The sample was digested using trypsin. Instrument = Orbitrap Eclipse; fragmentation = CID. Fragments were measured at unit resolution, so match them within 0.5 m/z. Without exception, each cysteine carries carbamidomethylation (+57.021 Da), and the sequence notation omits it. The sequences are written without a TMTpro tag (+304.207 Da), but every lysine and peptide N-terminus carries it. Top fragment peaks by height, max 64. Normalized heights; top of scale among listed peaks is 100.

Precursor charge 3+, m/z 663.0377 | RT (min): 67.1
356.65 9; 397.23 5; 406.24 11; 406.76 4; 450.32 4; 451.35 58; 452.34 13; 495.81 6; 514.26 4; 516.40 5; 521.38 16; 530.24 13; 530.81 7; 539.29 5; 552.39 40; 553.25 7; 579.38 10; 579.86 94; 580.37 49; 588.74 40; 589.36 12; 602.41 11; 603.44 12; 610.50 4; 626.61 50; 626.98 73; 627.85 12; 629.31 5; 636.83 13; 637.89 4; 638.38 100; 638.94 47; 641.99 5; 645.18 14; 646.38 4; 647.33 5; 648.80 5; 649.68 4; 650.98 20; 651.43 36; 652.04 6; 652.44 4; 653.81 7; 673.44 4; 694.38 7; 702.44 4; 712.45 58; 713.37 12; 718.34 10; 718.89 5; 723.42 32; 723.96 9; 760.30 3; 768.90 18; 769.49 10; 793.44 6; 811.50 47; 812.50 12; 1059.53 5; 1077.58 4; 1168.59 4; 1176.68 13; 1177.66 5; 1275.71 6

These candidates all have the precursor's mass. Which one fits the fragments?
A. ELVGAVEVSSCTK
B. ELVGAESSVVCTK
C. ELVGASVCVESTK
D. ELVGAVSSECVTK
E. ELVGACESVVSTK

The answer is B, ELVGAESSVVCTK.

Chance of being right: 99%
Ions assigned: 451.35 -> y1 +K, 552.39 -> y2 +T, 712.45 -> y3 +C, 356.65 -> y3 2+, 811.50 -> y4 +V, 495.81 -> b7 2+, 1077.58 -> b8 +S, 539.29 -> b8 2+, 1176.68 -> b9 +V, 588.74 -> b9 2+, 1275.71 -> b10 +V, 638.38 -> b10 2+, 718.34 -> b11 2+ +C, 694.38 -> y3-H2O, 793.44 -> y4-H2O, 530.24 -> b8-H2O 2+, 579.86 -> b9-H2O 2+, 406.24 -> a1 or y4 2+, 553.25 -> y2 isotope, 713.37 -> y3 isotope, 812.50 -> y4 isotope, 1177.66 -> b9 isotope